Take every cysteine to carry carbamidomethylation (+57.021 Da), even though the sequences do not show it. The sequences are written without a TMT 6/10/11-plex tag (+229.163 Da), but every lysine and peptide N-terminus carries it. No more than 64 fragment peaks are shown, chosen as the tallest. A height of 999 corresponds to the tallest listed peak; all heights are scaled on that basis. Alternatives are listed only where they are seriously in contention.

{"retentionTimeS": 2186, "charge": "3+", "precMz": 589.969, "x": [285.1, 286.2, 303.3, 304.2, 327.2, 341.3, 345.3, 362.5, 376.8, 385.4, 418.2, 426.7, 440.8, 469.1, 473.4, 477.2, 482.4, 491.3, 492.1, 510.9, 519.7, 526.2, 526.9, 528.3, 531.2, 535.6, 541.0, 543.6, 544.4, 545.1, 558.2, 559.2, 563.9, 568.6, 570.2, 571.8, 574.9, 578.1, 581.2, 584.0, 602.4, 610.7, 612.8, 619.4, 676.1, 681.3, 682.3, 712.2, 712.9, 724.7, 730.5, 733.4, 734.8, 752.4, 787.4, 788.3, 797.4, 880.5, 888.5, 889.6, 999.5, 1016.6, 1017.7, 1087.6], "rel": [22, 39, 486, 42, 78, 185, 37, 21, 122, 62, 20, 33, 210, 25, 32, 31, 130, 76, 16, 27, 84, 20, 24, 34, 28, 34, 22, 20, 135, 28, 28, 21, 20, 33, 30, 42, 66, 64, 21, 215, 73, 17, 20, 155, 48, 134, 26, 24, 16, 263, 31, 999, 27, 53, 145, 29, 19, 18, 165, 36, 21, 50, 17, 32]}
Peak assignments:
- y2+, 303.3
- y3+, 418.2
- y5+, 602.4
- y6+, 730.5
- y7+, 787.4
- y8+, 888.5
- y9+, 1016.6
- y10+, 1087.6
- b1+, 345.3
- b2+, 473.4
- b3+, 544.4
- b4+, 681.3
- b4++, 341.3
- b5+, 752.4
- b5++, 376.8
- b6+, 880.5
- b6++, 440.8
- b7++, 491.3
- b8++, 519.7
- b10++, 619.4
- b11++, 676.1
- b12++, 733.4
- y2-NH3+, 286.2
- b7-H2O++, 482.4
- b12-H2O++ or b12-NH3++, 724.7
- b4+ isotope, 682.3
- y7+ isotope, 788.3
- y8+ isotope, 889.6
- y9+ isotope, 1017.7
Proposed peptides:
* DQAHAQTGQALDQR, probability 0.99
PTMs: only the fixed ones | Chemical formula: C69[13C]4H119N24[15N]O26 | Monoisotopic mass: 1766.8863 Da | Matched intensity: 75% | Bonds covered: 12 of 13 | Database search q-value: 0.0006 | From protein: Uncharacterized protein (PAPYR_8153, A0ABQ8UIE0) | Position in protein: 771-784 | Observed mass: 1766.885 Da | Order not fixed by the main ion series: Q13-R14

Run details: Organism of origin: Paratrimastix pyriformis. Experimental condition: material: cells; tmt channels: differential centrifugation subcellular fractions (LOPIT). Proteolytic enzyme: trypsin. Instrument: Orbitrap Fusion (fragmentation by CID). Fragments were measured at unit resolution, so match them within 0.5 m/z.